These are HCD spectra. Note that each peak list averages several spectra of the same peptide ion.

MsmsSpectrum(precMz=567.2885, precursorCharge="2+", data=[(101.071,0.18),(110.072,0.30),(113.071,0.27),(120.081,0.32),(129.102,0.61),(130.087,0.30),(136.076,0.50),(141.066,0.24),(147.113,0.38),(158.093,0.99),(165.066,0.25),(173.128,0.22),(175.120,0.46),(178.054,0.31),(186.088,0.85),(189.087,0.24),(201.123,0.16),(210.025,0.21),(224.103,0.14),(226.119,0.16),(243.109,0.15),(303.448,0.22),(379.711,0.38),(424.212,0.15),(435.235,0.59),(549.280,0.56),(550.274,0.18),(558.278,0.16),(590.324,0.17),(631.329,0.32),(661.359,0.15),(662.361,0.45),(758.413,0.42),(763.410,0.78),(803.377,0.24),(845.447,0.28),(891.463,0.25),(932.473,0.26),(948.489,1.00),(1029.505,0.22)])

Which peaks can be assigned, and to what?
175.120 → y1
435.235 → y3
549.280 → y4
662.361 → y5
763.410 → y6
891.463 → y7
948.489 → y8
186.088 → b2
243.109 → b3
158.093 → a2
558.278 → precursor-H2O++
101.071 → imm(Q)
136.076 → imm(Y)
550.274 → y4 isotope

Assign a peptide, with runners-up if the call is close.
NAGQTLNPYR [99%]

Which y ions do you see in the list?
y1, y3, y4, y5, y6, y7 and y8.

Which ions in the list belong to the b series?
b2 and b3.

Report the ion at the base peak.
Identity of m/z 948.489: y8 - the last 8 residues (GQTLNPYR), charge 1+.

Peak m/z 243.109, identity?
m/z: 243.109 | Ion: b3 | Description: the first 3 residues (NAG), charge 1+